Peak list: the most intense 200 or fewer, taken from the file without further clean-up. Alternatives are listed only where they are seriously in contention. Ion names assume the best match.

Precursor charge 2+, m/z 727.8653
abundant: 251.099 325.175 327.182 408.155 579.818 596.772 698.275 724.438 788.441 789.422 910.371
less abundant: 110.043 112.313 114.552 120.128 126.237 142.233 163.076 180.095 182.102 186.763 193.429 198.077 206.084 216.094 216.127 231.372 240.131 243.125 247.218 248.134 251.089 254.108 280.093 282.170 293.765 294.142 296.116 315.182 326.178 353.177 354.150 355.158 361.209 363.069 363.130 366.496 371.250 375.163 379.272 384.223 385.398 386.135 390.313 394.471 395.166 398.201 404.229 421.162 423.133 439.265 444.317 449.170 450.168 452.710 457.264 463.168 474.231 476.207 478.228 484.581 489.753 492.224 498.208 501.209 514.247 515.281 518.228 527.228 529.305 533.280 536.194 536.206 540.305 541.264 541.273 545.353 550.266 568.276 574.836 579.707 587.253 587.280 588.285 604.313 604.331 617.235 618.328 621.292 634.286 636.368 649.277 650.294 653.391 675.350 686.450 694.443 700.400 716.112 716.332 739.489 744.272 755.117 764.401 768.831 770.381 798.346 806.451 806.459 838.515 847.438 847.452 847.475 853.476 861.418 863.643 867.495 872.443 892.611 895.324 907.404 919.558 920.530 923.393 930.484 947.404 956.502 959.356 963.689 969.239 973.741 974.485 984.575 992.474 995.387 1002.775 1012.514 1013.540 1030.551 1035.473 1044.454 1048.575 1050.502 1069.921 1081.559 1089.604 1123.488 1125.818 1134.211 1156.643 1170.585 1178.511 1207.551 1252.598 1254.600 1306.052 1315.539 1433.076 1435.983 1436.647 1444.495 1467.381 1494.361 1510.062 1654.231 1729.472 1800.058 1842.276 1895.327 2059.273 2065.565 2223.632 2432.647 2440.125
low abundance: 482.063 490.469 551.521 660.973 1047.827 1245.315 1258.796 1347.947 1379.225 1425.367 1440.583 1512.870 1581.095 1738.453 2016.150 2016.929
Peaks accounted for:
  444.317 y4
  806.459 y7
  1048.575 y9
  536.194 b4
  649.277 b5
  910.371 b7
  1252.598 b10
  788.441 y7-18
  789.422 y7-17
  984.575 y9-64
  1030.551 y9-18
  579.818 y10-18^2
  251.099 a2
  621.292 a5
Proposed sequence: DYQELM[+15.9949]NTKLAL
P(correct): 99%
Modified residues: oxidation on M6
Formula: C63H103N15O22S
Matched intensity: 14%
Bond coverage: 6 of 11
Neutral mass: 1453.716 Da

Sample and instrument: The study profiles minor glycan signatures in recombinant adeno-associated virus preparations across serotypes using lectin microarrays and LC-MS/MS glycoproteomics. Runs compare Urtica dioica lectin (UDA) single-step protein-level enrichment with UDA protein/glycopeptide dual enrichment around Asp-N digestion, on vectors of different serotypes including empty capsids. Experimental condition: organism: adeno-associated virus (recombinant vector); material: purified recombinant AAV vector preparation. Proteins were proteolysed with Asp-N. Note that the instrument was timsTOF fleX MALDI-2.